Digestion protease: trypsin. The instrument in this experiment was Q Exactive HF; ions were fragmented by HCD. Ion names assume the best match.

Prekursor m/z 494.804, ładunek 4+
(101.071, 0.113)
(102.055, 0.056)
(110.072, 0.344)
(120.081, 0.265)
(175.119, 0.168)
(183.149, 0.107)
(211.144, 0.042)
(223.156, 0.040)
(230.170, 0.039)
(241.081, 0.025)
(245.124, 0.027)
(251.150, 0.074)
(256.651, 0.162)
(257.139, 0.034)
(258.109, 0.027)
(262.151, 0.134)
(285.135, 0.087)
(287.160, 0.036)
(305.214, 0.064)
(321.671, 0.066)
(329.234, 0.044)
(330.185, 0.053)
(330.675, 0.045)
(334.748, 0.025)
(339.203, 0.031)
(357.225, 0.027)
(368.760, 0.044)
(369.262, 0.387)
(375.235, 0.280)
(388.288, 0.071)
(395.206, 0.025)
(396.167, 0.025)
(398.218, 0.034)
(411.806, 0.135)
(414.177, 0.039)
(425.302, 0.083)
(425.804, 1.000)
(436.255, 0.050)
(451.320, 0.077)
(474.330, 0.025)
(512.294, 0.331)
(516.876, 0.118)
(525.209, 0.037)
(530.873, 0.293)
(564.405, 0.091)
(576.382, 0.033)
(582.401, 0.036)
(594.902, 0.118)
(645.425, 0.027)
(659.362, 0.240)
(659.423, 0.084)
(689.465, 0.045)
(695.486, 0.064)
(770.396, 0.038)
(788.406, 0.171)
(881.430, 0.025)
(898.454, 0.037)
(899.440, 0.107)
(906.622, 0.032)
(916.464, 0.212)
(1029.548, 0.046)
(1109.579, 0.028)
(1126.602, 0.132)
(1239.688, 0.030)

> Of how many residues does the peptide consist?
Its length is 11 residues.

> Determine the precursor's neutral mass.
It is 1975.187 Da, since (m/z − 1.00728) × 4 gives that value.

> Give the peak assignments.
175.119: y1, 262.151: y2, 375.235: y3, 512.294: y4, 256.651: y4++, 659.362: y5, 330.185: y5++, 788.406: y6, 916.464: y7, 1029.548: y8, 1126.602: y9, 1239.688: y10, 369.262: b1++, 425.804: b2++, 474.330: b3++, 530.873: b4++, 594.902: b5++, 659.423: b6++, 245.124: y2-NH3, 357.225: y3-H2O, 321.671: y5-NH3++, 770.396: y6-H2O, 898.454: y7-H2O, 899.440: y7-NH3, 1109.579: y9-NH3, 183.149: internal LP-CO, 211.144: internal LP, 223.156: internal HL-CO, 251.150: internal HL, 257.139: internal FH-CO, 258.109: internal QE, 285.135: internal FH, 339.203: internal PIQ, 396.167: internal EFH-H2O, 398.218: internal FHL, 414.177: internal EFH, 101.071: imm Q, 102.055: imm E, 110.072: imm H, 120.081: imm F, 305.214: intact tag

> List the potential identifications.
[TMTpro]-K[TMTpro]LPIQEFHLSR
Conf.: 99%

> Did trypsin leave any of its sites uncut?
Yes, 1; the enzyme did not cut after K1.

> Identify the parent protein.
Flap endonuclease 1 (FEN1, P39748), residues 201 to 211.

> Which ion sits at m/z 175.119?
m/z 175.119 is due to y1, that is, the last residue (R), charge 1+.

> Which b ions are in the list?
b1, b2, b3, b4, b5 and b6.